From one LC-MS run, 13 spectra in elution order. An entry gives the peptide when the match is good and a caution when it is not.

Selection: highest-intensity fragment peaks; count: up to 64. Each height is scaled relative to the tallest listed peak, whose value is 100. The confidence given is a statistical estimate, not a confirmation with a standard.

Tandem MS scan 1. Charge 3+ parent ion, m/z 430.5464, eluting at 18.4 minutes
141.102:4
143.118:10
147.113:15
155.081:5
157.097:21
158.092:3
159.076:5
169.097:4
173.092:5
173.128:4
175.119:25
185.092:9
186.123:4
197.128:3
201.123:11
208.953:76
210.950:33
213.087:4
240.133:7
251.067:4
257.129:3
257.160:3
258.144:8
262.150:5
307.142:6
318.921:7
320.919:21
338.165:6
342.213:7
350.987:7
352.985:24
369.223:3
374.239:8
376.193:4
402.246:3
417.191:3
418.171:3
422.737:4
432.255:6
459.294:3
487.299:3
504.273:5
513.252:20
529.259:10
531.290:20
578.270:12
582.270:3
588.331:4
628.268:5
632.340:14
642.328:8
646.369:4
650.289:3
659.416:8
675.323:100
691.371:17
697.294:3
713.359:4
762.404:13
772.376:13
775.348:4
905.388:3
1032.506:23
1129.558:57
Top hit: LSGKEFN[+0.9840]HNSR
How sure: confident, 99%
Modified residues: deamidation on N7 | Mass error: +1.1 ppm | Stretches of unproven order: L1-S2, K4-E5, F6-N7
Annotated peaks:
* 175.12 = y1
* 513.25 = y4
* 201.12 = b2
* 258.14 = b3
* 240.13 = b3-18
* 262.15 = y2
* 376.19 = y3
* 775.35 = y6
* 173.13 = a2
* 158.09 = y1-17
* 257.13 = y4^2+

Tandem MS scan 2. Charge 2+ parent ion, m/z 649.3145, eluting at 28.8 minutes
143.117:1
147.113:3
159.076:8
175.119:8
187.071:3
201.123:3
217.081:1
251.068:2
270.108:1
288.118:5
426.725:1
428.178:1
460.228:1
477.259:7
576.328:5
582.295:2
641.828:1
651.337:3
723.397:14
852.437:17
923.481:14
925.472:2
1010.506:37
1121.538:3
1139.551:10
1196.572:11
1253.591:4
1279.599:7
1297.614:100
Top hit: TGESAEFVC[+57.0215]K[+14.0157]R
How sure: fairly confident, 90%
Modified residues: carbamidomethylation on C9 and methylation on K10 | Mass error: +0.9 ppm | Stretches of unproven order: C9-K10
Annotated peaks:
* 1297.61 = precursor
* 1010.51 = y8
* 852.44 = y6
* 723.40 = y5
* 923.48 = y7
* 1196.57 = y10
* 1139.55 = y9
* 175.12 = y1
* 159.08 = b2
* 477.26 = y3
* 576.33 = y4
* 288.12 = b3
* 187.07 = internal-GE
* 1121.54 = y9-18
* 217.08 = internal-ES
* 270.11 = b3-18
* 460.23 = y3-17
* 428.18 = b5-18
* 426.73 = y6^2+

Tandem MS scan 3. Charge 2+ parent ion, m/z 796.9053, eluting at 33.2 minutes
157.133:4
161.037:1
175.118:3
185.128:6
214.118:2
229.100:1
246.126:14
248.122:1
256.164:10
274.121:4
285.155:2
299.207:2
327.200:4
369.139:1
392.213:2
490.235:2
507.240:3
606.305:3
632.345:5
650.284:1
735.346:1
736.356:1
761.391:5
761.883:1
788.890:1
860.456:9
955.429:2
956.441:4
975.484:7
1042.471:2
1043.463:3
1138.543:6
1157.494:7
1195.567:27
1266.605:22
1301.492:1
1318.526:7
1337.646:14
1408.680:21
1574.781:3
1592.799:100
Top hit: ALAAAGYDVEK[+14.0157]NNSR
How sure: fairly confident, 90%
Modified residues: methylation on K11 | Mass error: +0.4 ppm | Stretches of unproven order: A1-L2, N12-S14
Annotated peaks:
* 1592.80 = precursor
* 1195.57 = y10
* 1266.61 = y11
* 1408.68 = y13
* 1337.65 = y12
* 256.16 = b3
* 860.46 = y7
* 975.48 = y8
* 185.13 = b2
* 1138.54 = y9
* 761.39 = y6
* 632.35 = y5
* 327.20 = b4
* 157.13 = a2
* 175.12 = y1
* 490.24 = y4
* 299.21 = a4
* 214.12 = internal-AAA

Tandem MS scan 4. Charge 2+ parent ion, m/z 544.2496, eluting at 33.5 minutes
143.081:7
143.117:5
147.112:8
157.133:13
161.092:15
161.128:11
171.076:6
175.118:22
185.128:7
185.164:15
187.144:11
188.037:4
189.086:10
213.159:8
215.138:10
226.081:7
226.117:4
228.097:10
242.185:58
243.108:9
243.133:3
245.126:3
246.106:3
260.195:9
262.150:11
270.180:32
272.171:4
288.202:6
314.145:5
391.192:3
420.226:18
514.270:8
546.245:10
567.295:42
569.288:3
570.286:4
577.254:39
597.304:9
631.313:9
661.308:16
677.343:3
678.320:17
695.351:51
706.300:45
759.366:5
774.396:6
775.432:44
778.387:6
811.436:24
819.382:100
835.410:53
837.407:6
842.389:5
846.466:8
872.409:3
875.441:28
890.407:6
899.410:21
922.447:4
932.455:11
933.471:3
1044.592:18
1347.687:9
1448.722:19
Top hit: TSGM[+15.9949]QFC[+71.0371]VK
How sure: leaning, 75%
Annotated peaks:
* 835.41 = y7-64
* 695.35 = y5
* 567.30 = y4
* 899.41 = y7
* 420.23 = y3
* 678.32 = y5-17
* 161.09 = a2
* 228.10 = b3-18
* 189.09 = b2
* 147.11 = y1
* 171.08 = b2-18
* 778.39 = y6-64
* 842.39 = y6
* 922.45 = y8-64
* 246.11 = b3

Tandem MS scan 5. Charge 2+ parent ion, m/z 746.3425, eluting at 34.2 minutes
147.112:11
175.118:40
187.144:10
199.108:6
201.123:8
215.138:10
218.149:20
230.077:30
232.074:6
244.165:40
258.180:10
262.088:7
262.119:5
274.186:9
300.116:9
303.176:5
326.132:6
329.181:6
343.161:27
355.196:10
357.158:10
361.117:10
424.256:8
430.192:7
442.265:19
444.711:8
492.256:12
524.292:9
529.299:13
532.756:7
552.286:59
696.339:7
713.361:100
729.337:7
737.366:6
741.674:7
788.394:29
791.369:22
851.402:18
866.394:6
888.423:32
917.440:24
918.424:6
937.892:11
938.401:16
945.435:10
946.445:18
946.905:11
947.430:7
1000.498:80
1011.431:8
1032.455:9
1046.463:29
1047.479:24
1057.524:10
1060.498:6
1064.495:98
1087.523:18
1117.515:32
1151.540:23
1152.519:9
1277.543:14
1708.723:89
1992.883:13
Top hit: ITC[+57.0215]AEEGW[+15.9949]SPTPK
How sure: leaning, 75%
Annotated peaks:
* 713.36 = y6-18
* 244.17 = y2
* 1117.52 = y10
* 788.39 = y7
* 917.44 = y8
* 442.27 = y4
* 1277.54 = y11
* 529.30 = y5
* 147.11 = y1
* 215.14 = b2
* 357.16 = b3-18
* 187.14 = a2
* 361.12 = internal-C[+57.0215]AE
* 424.26 = y4-18

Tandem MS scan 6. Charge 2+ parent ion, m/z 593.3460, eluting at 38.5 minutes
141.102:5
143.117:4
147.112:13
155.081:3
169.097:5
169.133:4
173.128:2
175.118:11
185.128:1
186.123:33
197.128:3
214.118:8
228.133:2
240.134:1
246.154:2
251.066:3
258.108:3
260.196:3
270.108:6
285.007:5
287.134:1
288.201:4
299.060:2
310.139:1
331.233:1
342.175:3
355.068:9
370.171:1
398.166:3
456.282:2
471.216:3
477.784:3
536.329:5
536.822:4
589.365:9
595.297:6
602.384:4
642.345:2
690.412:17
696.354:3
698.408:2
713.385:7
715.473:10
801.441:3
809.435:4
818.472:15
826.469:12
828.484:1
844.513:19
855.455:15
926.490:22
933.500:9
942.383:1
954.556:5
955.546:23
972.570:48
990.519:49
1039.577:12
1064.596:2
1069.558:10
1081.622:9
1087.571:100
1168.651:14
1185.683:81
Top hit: NVQELKE[+14.0157]AIK
How sure: tentative, 50%
Next best: NVQELK[+14.0157]EAIK - tentative, 40%
These differ only in where the modification sits.
Annotated peaks (best match):
* 1185.68 = precursor
* 972.57 = y8
* 186.12 = a2
* 955.55 = y8-17
* 926.49 = b8
* 844.51 = y7
* 855.46 = b7
* 147.11 = y1
* 1039.58 = b9
* 715.47 = y6
* 214.12 = b2
* 954.56 = y8-18
* 602.38 = y5
* 477.78 = y8-18^2+
* 471.22 = b4
* 260.20 = y2
* 342.18 = b3
* 456.28 = y4-18
* 331.23 = y3

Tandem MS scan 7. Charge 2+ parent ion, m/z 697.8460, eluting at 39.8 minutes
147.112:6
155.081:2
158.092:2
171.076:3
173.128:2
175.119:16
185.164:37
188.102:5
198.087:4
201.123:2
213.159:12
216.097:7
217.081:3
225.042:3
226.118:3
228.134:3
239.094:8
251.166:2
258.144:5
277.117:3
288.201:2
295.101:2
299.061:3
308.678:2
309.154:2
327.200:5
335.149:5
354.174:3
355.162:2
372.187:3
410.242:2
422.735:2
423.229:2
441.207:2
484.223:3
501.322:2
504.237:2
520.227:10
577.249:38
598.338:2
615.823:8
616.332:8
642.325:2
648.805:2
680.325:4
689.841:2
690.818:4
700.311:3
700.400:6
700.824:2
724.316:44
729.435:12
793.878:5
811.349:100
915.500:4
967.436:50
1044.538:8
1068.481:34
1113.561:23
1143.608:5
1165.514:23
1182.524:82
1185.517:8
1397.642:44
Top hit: VINTK[+27.9949]SFGGQC[+57.0215]R
How sure: fairly confident, 90%
Modified residues: formylation on K5 and carbamidomethylation on C11 | Mass error: +0.2 ppm | Stretches of unproven order: V1-I2, G9-Q10
Annotated peaks:
* 811.35 = y7
* 1182.52 = y10
* 967.44 = y8
* 724.32 = y6
* 577.25 = y5
* 185.16 = a2
* 1068.48 = y9
* 175.12 = y1
* 213.16 = b2
* 520.23 = y4
* 216.10 = internal-NT
* 335.15 = y2
* 188.10 = internal-NT-28
* 258.14 = internal-TK[+27.9949]
* 327.20 = b3
* 198.09 = internal-NT-18
* 228.13 = internal-IN
* 372.19 = internal-NTK[+27.9949]
* 354.17 = internal-NTK[+27.9949]-18
* 484.22 = y8^2+
* 410.24 = b4-18
* 158.09 = y1-17

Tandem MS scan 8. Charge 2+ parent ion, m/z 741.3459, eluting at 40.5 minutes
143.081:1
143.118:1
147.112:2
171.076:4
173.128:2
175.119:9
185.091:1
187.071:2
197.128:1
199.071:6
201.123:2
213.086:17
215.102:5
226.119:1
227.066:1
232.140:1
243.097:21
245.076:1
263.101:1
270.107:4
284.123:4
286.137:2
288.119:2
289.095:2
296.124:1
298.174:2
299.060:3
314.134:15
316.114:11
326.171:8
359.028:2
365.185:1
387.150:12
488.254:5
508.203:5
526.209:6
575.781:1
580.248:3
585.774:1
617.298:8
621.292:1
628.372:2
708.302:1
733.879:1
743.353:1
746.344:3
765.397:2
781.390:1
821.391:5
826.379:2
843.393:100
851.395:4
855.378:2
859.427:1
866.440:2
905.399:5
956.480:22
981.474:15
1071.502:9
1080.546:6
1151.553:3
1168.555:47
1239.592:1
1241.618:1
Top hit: [+26.0157]-TDAPDLPEENQAR
How sure: leaning, 80%
Annotated peaks:
* 843.39 = y7
* 1168.56 = y10
* 956.48 = y8
* 243.10 = b2
* 213.09 = internal-PD
* 314.13 = b3
* 1071.50 = y9
* 175.12 = y1
* 617.30 = y5
* 326.17 = internal-PDL
* 526.21 = b5
* 488.25 = y4
* 508.20 = b5-18
* 215.10 = a2
* 284.12 = internal-DAP
* 746.34 = y6
* 286.14 = a3
* 187.07 = internal-DA
* 185.09 = internal-PD-28
* 296.12 = b3-18
* 1239.59 = y11
* 575.78 = y10-18^2+

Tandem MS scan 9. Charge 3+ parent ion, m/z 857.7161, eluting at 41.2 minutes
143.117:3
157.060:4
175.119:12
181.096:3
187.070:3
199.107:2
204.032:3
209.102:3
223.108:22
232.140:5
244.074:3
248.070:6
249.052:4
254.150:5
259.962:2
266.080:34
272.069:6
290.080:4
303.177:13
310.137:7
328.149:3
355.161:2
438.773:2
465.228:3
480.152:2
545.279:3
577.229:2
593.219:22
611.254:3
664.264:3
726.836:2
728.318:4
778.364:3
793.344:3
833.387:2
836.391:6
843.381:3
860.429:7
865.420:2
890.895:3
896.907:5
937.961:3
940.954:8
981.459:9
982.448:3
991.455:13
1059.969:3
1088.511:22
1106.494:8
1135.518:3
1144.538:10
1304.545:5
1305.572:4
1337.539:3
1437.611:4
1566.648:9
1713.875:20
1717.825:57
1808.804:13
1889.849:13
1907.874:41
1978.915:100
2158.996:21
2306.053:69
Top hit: SYSC[+57.0215]QVTHEGSTVEK[+14.0157]TVAPTEC[+57.0215]S
How sure: doubtful, 30%
Next best: SYSC[+57.0215]QVTHEGSTVE[+14.0157]KTVAPTEC[+57.0215]S - doubtful, 5%
These differ only in where the modification sits.
Annotated peaks (best match):
* 1978.92 = b18
* 2306.05 = b21
* 1907.87 = b17
* 266.08 = y2
* 593.22 = y5
* 223.11 = a2
* 2159.00 = b20-18
* 1889.85 = b17-18
* 1808.80 = b16
* 310.14 = a3
* 272.07 = internal-EC[+57.0215]-18
* 248.07 = y2-18
* 290.08 = internal-EC[+57.0215]
* 187.07 = internal-EG
* 1135.52 = y10
* 664.26 = y6
* 1337.54 = b12
* 181.10 = internal-PT-18
* 328.15 = internal-PTE
* 480.15 = b4-18
* 199.11 = internal-PT

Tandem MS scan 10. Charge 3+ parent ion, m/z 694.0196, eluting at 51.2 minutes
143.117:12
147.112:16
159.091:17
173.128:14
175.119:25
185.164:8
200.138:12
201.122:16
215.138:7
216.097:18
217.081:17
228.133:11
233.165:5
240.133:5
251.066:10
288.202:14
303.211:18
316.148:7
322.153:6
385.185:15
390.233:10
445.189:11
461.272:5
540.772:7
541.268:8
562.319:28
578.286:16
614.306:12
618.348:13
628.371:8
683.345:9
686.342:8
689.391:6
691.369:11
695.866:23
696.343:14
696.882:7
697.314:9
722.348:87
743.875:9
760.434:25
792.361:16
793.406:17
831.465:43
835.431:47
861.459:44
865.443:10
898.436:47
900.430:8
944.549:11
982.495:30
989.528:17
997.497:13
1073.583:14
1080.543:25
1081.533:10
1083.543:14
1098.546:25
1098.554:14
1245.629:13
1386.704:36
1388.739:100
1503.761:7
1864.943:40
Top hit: SQSVRPGADVTFIC[+57.0215]TAK[+27.9949]SK
How sure: fairly confident, 90%
Modified residues: carbamidomethylation on C14 and formylation on K17 | Mass error: -2.4 ppm | Stretches of unproven order: S1-Q2, S3-D9, K17-S18
Annotated peaks:
* 722.35 = y6
* 835.43 = y7
* 898.44 = b9
* 1864.94 = y17
* 982.50 = y8
* 562.32 = y5
* 1080.54 = b11-18
* 216.10 = b2
* 147.11 = y1
* 1083.54 = y9
* 1098.55 = b11
* 1245.63 = b12
* 997.50 = b10
* 614.31 = b12-18^2+
* 1081.53 = b11-17
* 390.23 = y3
* 541.27 = b5-17
* 316.15 = internal-DVT
* 540.77 = b11-18^2+
* 461.27 = y4

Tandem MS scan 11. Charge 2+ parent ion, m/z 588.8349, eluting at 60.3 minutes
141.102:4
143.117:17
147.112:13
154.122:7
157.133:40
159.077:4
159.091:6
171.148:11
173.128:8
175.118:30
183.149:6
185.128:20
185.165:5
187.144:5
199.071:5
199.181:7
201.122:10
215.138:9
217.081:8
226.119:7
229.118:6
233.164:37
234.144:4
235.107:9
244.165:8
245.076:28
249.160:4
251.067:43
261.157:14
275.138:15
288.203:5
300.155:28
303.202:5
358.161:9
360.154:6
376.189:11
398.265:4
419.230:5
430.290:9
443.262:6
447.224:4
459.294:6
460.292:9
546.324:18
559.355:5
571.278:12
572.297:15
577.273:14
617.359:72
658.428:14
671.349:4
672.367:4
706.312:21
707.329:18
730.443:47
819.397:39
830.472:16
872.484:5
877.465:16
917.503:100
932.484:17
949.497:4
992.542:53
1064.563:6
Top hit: ALDFIASK[+27.9949]GVK
How sure: fairly confident, 90%
Modified residues: formylation on K8 | Mass error: +0.2 ppm | Stretches of unproven order: A1-L2, G9-V10
Annotated peaks:
* 617.36 = y6
* 992.54 = y9
* 730.44 = y7
* 157.13 = a2
* 300.16 = b3
* 185.13 = b2
* 546.32 = y5
* 147.11 = y1
* 376.19 = internal-LDF
* 459.29 = y4
* 419.23 = a4
* 303.20 = y3
* 447.22 = b4

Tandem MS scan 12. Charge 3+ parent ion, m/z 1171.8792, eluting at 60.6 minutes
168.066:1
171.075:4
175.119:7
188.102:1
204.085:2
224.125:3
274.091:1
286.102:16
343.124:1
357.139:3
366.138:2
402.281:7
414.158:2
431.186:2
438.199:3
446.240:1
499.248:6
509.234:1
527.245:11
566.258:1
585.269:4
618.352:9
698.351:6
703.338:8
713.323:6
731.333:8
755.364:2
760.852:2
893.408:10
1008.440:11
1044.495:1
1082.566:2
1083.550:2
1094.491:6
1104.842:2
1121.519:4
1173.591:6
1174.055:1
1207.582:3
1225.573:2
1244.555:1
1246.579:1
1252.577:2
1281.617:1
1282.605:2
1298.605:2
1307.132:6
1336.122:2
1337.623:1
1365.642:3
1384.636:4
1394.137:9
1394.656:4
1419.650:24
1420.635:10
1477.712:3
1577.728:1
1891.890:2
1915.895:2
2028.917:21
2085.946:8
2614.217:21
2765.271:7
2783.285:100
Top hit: GFP[+15.9949]GDAGLP[+15.9949]GPP[+15.9949]GFLGP[+15.9949]P[+15.9949]GPAGTP[+15.9949]GQIDC[+57.0215]DTDVKR
How sure: doubtful, 25%
Next best: GFP[+15.9949]GDAGLP[+15.9949]GPP[+15.9949]GFLGPP[+15.9949]GP[+15.9949]AGTP[+15.9949]GQIDC[+57.0215]DTDVKR - doubtful, 5%
These differ only in where the modification sits.
Annotated peaks (best match):
* 2783.29 = y27
* 1419.65 = y12
* 2028.92 = y19
* 286.10 = internal-P[+15.9949]GD
* 1008.44 = y8
* 527.25 = internal-P[+15.9949]GQID
* 893.41 = y7
* 618.35 = y5
* 703.34 = a8
* 731.33 = b8
* 2085.95 = y20
* 2765.27 = y27-18
* 402.28 = y3
* 175.12 = y1
* 713.32 = b8-18
* 585.27 = internal-P[+15.9949]GPP[+15.9949]GF
* 171.08 = internal-P[+15.9949]G
* 1121.52 = y9
* 438.20 = internal-P[+15.9949]GPP[+15.9949]G
* 357.14 = internal-P[+15.9949]GDA
* 1298.61 = y25-17^2+
* 414.16 = internal-P[+15.9949]GDAG
* 760.85 = y13^2+
* 509.23 = internal-P[+15.9949]P[+15.9949]GPAG
* 1577.73 = y14

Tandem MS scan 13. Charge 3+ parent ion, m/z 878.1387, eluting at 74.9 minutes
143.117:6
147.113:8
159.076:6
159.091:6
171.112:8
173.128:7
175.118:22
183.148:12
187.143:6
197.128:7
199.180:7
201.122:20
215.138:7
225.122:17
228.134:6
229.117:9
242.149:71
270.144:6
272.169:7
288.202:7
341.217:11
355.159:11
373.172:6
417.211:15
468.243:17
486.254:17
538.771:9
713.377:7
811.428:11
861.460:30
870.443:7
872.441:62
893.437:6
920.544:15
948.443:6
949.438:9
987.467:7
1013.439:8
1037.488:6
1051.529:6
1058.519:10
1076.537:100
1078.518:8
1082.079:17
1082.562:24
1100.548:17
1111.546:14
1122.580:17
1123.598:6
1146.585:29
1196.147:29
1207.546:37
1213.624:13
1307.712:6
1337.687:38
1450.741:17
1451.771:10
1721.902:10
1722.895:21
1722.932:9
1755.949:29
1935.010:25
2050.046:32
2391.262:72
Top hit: LQVELDNVTGLLSQSDSKSSK[+42.0106]LTK
How sure: doubtful, 20%
Next best: LQVELDNVTGLLSQSDSK[+42.0106]SSKLTK - doubtful, 15%
These differ only in where the modification sits.
Annotated peaks (best match):
* 2391.26 = y22
* 242.15 = b2
* 1337.69 = y12
* 2050.05 = y19
* 861.46 = y16^2+
* 1146.59 = y21^2+
* 1196.15 = y22^2+
* 1935.01 = y18
* 1722.90 = y16 iso1
* 1122.58 = y10
* 1082.08 = y20^2+
* 225.12 = b2-17
* 920.54 = y8
* 341.22 = b3
* 1721.90 = y16
* 147.11 = y1
* 1051.53 = b20^2+
* 143.12 = K(ac) immonium

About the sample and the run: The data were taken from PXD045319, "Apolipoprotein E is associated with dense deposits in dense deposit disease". The biological source of the sample is Homo sapiens. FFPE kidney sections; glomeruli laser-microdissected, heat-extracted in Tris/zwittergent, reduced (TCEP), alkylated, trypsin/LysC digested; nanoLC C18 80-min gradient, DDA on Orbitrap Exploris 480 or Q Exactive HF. The sample: material: laser-microdissected glomeruli (FFPE kidney biopsy); clinical group: dense deposit disease. Protease for the digest: trypsin.